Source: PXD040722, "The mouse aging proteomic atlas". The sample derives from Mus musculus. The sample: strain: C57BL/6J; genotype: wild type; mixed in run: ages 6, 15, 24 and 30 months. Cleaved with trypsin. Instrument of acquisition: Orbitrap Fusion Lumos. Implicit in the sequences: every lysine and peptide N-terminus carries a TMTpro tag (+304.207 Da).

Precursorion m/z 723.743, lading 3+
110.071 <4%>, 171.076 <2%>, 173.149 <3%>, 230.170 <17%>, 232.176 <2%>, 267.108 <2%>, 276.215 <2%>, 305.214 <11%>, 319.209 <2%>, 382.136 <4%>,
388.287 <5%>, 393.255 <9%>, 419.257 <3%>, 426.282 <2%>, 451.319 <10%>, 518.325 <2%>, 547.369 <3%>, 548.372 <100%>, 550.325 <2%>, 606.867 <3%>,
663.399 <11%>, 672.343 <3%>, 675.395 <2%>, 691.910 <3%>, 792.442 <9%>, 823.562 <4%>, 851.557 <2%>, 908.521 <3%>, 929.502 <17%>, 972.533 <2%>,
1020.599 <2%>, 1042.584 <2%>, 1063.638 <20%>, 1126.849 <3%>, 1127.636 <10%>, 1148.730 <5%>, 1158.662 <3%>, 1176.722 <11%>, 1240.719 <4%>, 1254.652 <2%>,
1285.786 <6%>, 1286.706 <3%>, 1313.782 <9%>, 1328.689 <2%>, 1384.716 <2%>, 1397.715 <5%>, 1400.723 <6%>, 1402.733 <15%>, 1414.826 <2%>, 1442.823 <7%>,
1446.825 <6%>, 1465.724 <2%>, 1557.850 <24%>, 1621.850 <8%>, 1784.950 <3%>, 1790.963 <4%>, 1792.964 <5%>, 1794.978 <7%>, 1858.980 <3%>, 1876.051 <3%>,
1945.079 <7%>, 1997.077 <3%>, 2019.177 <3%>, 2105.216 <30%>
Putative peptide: NKM[+15.9949]EIHEDPK
Chance of being right: 99%
PTMs: oxidation on M3; Elemental formula: C76[13C]21H160N18[15N]6O28S; Intensity explained: 58%; Bonds covered: 8 of 9; Protein: Myosin-binding protein C, fast-type (Mybpc2, Q5XKE0); Position in protein: 1079-1088; Taxon: Mus musculus; Measured neutral mass: 2168.207 Da; Order not fixed by the main ion series: M3-E4
Fragment matches: {"451.32": "y1", "548.37": "y2", "663.40": "y3", "792.44": "y4", "929.50": "y5", "1042.58": "y6", "419.26": "b1", "851.56": "b2", "426.28": "b2++", "1127.64": "b4", "1240.72": "b5", "1621.85": "b8", "1063.64": "b4-CH4SO", "1176.72": "b5-CH4SO", "1313.78": "b6-CH4SO", "1442.82": "b7-CH4SO", "1557.85": "b8-CH4SO", "823.56": "a2", "382.14": "int(HED)", "110.07": "immonium H", "305.21": "tag ion"}